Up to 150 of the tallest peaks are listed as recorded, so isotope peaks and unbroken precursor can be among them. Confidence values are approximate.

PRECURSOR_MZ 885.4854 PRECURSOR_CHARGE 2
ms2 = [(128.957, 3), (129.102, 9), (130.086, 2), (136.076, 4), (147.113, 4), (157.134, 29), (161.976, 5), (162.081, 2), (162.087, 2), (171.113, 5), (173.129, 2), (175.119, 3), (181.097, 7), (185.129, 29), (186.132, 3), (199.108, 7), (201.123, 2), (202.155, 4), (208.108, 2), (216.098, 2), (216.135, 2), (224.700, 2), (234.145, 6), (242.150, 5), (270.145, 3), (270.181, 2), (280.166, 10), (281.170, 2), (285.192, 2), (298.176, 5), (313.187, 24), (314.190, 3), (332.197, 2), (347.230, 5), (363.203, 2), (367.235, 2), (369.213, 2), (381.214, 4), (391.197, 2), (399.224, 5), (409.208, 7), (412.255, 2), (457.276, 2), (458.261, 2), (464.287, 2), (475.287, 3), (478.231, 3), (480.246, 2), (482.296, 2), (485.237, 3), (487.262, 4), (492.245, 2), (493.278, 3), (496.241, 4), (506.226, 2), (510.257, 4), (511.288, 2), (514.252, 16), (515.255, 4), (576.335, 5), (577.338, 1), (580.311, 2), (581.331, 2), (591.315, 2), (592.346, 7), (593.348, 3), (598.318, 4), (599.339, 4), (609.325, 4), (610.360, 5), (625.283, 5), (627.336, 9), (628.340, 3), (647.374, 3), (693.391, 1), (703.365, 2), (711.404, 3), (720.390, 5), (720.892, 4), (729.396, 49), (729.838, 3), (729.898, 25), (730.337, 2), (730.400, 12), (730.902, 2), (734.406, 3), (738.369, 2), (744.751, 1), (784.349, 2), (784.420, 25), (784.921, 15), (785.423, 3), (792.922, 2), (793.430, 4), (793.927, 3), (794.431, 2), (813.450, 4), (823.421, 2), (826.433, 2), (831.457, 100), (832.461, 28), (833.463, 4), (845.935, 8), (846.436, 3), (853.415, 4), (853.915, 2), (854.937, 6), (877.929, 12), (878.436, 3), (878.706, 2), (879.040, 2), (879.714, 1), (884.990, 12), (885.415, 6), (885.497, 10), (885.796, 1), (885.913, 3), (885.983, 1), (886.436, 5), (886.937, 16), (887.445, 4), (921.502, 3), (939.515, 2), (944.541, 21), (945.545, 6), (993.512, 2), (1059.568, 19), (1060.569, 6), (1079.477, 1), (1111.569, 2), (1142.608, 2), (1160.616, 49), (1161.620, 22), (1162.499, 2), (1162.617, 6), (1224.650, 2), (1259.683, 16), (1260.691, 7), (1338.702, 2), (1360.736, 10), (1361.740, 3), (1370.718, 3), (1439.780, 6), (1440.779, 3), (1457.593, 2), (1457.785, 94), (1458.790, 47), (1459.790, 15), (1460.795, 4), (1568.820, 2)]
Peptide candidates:
* ALQPTVTDIPSATQLSK (prob. 99%)
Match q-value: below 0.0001 | Precursor neutral mass: 1768.956 Da
Annotated peaks: 129.102 -> y1-H2O, 130.086 -> y1-NH3, 147.113 -> y1, 157.134 -> a2, 171.113 -> internal-PT-CO, 173.129 -> internal-TV-CO, 181.097 -> internal-PT-H2O, 185.129 -> b2, 186.132 -> b2 13C, 199.108 -> internal-PT, 201.123 -> internal-TV, 216.135 -> y2-H2O, 234.145 -> y2, 242.150 -> internal-LQ, 280.166 -> internal-PTV-H2O, 281.170 -> internal-PTV-H2O 13C, 285.192 -> a3, 298.176 -> internal-PTV, 313.187 -> b3, 314.190 -> b3 13C, 347.230 -> y3, 369.213 -> internal-IPSA, 399.224 -> internal-PTVT, 457.276 -> y4-H2O, 458.261 -> y4-NH3, 475.287 -> y4, 485.237 -> internal-PSATQ, 493.278 -> b5-H2O, 511.288 -> b5, 514.252 -> internal-PTVTD, 515.255 -> internal-PTVTD 13C, 576.335 -> y5, 577.338 -> y5 13C, 592.346 -> b6-H2O, 593.348 -> b6-H2O 13C, 598.318 -> internal-PSATQL, 610.360 -> b6, 627.336 -> internal-PTVTDI, 628.340 -> internal-PTVTDI 13C, 647.374 -> y6, 693.391 -> b7-H2O, 711.404 -> b7, 720.390 -> y14-H2O 2+, 720.892 -> y14-H2O 2+ 13C, 729.396 -> y14 2+, 729.898 -> y14 2+ 13C, 730.400 -> y14 2+ 13C2, 730.902 -> y14 2+ 13C3, 734.406 -> y7, 784.420 -> y15-H2O 2+, 784.921 -> y15-H2O 2+ 13C, 785.423 -> y15-H2O 2+ 13C2, 793.430 -> y15 2+, 793.927 -> y15 2+ 13C, 794.431 -> y15 2+ 13C2, 813.450 -> y8-H2O, 826.433 -> b8, 831.457 -> y8, 832.461 -> y8 13C, 833.463 -> y8 13C2, 921.502 -> b9-H2O, 939.515 -> b9, 944.541 -> y9, 945.545 -> y9 13C, 1059.568 -> y10, 1060.569 -> y10 13C, 1142.608 -> y11-H2O, 1160.616 -> y11, 1161.620 -> y11 13C, 1162.617 -> y11 13C2, 1259.683 -> y12, 1260.691 -> y12 13C, 1360.736 -> y13, 1361.740 -> y13 13C, 1439.780 -> y14-H2O, 1440.779 -> y14-H2O 13C, 1457.785 -> y14, 1458.790 -> y14 13C, 1459.790 -> y14 13C2, 1460.795 -> y14 13C3, 1568.820 -> y15-NH3

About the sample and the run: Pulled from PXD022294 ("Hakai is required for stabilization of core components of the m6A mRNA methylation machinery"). Taxonomy: Drosophila melanogaster. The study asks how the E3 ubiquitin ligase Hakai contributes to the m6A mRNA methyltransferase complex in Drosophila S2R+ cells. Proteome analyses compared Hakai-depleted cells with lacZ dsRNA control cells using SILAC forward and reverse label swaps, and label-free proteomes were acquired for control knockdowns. Recorded for this sample: strain: S2R+; material: cells; genotype: control knockdown (lacZ dsRNA). The proteins were cleaved with trypsin. Instrument: Q Exactive Plus (fragmentation by HCD).